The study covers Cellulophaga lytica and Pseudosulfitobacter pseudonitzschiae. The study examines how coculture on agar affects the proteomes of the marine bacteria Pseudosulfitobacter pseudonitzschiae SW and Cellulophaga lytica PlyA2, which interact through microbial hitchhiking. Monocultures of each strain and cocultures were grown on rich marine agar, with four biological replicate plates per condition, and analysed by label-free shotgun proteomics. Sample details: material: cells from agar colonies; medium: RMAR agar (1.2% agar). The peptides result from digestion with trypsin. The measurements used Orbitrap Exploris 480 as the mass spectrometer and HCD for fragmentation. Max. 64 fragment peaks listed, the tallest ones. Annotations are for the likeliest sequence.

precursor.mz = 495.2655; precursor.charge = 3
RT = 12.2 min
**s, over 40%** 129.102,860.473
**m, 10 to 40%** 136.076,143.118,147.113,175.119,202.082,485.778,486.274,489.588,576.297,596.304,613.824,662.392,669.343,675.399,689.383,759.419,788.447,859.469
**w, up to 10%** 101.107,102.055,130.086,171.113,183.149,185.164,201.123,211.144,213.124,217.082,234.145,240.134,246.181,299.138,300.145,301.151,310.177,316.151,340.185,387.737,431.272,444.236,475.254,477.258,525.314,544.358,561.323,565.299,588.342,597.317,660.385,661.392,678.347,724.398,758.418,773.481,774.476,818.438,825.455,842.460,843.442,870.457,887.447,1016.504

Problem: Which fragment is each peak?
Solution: {"a1": 101.107, "E immonium": 102.055, "y1-H2O": 129.102, "y1-NH3": 130.086, "Y immonium": 136.076, "y1": 147.113, "b2-H2O": 240.134, "y2": 310.177, "int(EPL)": 340.185, "y7++": 444.236, "parent-NH3+++": 489.588, "y9++": 565.299, "y5": 596.304, "y10++": 613.824, "b11++": 669.343, "y11++": 678.347, "y6": 724.398, "y8": 1016.504}

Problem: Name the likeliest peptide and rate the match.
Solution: KEPLEYKGQTYK
P(correct): 99%
Lower-ranked matches: none close